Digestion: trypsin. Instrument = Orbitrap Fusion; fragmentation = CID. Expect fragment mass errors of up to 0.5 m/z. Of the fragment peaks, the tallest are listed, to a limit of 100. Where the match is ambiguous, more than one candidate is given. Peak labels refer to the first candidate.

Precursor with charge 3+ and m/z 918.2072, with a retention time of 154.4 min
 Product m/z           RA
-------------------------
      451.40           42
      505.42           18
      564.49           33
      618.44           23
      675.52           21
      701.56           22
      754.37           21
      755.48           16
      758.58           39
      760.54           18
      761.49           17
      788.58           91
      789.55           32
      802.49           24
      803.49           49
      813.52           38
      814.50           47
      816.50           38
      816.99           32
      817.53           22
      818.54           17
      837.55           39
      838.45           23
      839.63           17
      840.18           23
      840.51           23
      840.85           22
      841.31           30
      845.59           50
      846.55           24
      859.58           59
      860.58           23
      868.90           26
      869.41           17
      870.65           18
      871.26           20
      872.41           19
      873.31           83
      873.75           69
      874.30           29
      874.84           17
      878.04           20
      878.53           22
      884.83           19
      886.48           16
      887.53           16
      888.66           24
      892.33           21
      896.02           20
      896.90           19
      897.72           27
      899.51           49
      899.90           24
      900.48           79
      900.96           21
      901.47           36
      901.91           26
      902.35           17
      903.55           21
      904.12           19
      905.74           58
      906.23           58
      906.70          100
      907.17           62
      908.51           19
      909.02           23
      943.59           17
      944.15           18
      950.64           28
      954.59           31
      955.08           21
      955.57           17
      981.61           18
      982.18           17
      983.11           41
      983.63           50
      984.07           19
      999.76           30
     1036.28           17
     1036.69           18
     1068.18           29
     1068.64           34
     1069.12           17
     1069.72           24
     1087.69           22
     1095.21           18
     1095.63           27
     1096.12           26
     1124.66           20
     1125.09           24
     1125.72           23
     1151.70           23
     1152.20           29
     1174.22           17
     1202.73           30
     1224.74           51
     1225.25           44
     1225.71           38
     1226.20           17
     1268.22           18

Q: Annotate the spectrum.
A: {"b5": 788.58, "y5": 859.58, "y14^2": 906.23, "b6": 845.59, "y1": 451.40, "y16^2": 983.11, "y4": 758.58, "y2": 564.49, "b5 iso1": 789.55, "y15^2": 954.59, "y8": 1202.73, "b8": 999.76, "y18^2": 1068.18, "b6 iso1": 846.55, "b3": 618.44, "b20^2": 1151.70, "y5 iso1": 860.58, "y3": 701.56, "y7": 1087.69, "b4": 675.52, "y19^2": 1124.66, "b2": 505.42, "a5": 760.54, "b19^2": 1095.21, "y20^2": 1174.22}

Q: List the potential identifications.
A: [iTRAQ8plex]-TVLGIGPGPVELIDEVTGHLK[iTRAQ8plex] (99%)

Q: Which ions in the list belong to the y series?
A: y1, y2, y3, y4, y5, y7, y8, y14, y15, y16, y18, y19 and y20.

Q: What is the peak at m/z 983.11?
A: The signal at m/z 983.11 is annotated y16^2: the last 16 residues (GPGPVELIDEVTGHLK), charge 2+.

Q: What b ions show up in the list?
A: b2, b3, b4, b5, b6, b8, b19 and b20.

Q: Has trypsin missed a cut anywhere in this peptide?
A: Zero.